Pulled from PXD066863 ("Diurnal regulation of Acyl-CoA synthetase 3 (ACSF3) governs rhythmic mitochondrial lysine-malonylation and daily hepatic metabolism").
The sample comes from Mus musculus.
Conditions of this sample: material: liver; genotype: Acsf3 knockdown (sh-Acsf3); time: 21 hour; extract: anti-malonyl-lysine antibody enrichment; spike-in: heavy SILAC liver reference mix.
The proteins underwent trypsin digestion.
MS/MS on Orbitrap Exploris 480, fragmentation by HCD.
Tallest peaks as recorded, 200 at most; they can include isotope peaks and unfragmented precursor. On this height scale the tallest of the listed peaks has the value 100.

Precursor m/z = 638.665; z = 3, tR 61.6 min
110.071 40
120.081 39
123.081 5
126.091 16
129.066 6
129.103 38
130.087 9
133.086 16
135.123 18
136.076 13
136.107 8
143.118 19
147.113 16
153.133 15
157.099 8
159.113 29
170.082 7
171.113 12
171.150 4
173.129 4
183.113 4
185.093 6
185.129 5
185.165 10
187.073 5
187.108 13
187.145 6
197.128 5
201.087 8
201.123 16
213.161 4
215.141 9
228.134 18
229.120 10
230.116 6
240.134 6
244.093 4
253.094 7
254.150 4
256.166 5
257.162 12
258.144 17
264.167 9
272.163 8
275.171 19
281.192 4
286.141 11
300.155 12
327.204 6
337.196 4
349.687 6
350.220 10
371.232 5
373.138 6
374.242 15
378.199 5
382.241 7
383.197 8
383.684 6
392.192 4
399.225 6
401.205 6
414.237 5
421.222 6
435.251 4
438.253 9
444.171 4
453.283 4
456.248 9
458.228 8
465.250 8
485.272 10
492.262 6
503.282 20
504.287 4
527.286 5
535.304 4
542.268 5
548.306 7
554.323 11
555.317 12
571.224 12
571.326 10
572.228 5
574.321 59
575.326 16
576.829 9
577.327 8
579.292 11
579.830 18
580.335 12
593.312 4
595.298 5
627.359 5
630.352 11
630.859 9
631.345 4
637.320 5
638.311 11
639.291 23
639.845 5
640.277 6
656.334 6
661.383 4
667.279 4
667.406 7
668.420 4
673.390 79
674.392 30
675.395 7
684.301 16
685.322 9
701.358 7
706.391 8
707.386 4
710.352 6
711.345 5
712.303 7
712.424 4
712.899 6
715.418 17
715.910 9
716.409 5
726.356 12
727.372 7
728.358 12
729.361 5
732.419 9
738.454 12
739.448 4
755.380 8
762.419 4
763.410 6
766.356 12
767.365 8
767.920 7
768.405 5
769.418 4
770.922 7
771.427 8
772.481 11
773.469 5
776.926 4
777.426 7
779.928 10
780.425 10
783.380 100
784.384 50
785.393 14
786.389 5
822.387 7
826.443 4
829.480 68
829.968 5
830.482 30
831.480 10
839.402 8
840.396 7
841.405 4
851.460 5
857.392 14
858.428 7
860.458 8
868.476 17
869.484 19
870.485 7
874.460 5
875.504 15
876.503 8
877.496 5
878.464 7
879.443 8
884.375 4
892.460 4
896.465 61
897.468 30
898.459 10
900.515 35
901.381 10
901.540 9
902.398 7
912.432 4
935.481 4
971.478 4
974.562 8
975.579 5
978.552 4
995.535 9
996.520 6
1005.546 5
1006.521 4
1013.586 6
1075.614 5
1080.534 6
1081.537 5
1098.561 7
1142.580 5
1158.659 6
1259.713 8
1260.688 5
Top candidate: SVGK[+86.0004]ANEELAGVVAEVQK
Reliability: firm
PTMs: malonylation on K4 | Calculated mass: 1912.9742 Da | Matched intensity: 28% | Protein: Arginase-1 (Arg1, Q61176) | Residues: 72-89
Annotation: 129.103 = y1-H2O | 130.087 = y1-NH3 | 147.113 = y1 | 159.113 = a2 | 187.108 = b2 | 228.134 = int(AGV) | 256.166 = int(GVV) | 257.162 = y2-H2O | 258.144 = y2-NH3 | 275.171 = y2 | 300.155 = int(VAE) | 327.204 = int(AGVV) | 337.196 = y6^2 | 373.138 = int(NEE) | 374.242 = y3 | 399.225 = int(VVAE) | 444.171 = int(ANEE) | 458.228 = b4 | 485.272 = y4-H2O | 503.282 = y4 | 504.287 = y4+i | 574.321 = y5 | 575.326 = y5+i | 673.390 = y6 | 674.392 = y6+i | 675.395 = y6+2i | 829.480 = y8 | 830.482 = y8+i | 831.480 = y8+2i | 884.375 = b8-NH3 | 900.515 = y9 | 901.381 = b8